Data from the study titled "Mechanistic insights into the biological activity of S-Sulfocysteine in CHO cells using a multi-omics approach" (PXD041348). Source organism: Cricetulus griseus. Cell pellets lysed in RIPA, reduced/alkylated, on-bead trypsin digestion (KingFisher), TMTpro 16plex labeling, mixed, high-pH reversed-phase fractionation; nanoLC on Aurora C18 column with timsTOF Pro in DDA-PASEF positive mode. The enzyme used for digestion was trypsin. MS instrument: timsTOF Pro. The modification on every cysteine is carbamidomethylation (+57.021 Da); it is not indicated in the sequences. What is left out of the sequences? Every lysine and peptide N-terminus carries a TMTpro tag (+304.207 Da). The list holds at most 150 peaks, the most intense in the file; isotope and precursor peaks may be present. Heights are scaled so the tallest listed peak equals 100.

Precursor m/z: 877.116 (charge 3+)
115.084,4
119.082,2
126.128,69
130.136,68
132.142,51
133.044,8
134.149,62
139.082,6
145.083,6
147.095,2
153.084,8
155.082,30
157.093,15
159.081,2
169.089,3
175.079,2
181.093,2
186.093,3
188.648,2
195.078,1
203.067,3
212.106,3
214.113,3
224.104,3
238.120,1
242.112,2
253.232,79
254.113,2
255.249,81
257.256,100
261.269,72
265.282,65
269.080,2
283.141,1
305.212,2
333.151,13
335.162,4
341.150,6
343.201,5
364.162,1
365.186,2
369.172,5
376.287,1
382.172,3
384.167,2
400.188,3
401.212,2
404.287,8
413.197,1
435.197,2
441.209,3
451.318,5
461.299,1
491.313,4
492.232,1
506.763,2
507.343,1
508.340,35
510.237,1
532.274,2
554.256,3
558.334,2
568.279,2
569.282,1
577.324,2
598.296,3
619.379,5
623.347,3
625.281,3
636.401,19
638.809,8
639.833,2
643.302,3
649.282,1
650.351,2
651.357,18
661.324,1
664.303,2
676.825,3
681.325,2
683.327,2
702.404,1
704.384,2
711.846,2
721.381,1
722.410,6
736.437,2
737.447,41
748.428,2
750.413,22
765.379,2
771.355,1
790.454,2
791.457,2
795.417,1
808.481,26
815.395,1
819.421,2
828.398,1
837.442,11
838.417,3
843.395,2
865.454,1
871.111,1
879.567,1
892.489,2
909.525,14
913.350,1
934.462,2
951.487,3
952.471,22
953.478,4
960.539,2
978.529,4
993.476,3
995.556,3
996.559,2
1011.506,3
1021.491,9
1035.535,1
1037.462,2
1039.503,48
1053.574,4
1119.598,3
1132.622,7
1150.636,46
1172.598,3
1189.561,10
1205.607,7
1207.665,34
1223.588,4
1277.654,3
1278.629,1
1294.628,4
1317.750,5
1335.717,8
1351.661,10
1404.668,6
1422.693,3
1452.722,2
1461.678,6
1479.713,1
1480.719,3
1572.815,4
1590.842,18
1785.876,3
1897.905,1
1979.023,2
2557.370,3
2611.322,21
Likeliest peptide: VSCVSDSPSAGAGPGSTATQGK
ID confidence: firm
Calculated monoisotopic mass: 2628.3310 Da; Bond coverage: 19 of 21; Order not shown by the fragments: P8-S9, G15-S16
Fragment annotation:
126.128 reporter ion
130.136 reporter ion
134.149 reporter ion
132.142 reporter ion
1039.503 b7
1150.636 y9
737.447 y4
508.340 y2
1207.665 y10
155.082 internal-GP
808.481 y5
750.413 b4
952.471 b6
636.401 y3
1590.842 y15
909.525 y6
837.442 b5
1351.661 b11
1021.491 b7-H2O
1335.717 y12
404.287 b1
133.044 imm. C(cam)
1132.622 y9-H2O
1461.678 b13-H2O
1404.668 b12-H2O
619.379 y3-NH3
451.318 y1
1294.628 b10
1223.588 b9
1053.574 y8
491.313 b2
953.478 b6 13C
1572.815 y15-H2O
224.104 internal-PGS-H2O
1011.506 a7
441.209 internal-PSAGAG
623.347 a3
1422.693 b12
203.067 internal-SD
934.462 b6-H2O
242.112 internal-PGS
892.489 y6-NH3
819.421 b5-H2O
305.212 whole tag
791.457 y5-NH3
1979.023 y19
376.287 a1
283.141 internal-GAGP
1479.713 b13
871.111 precursor-H2O^3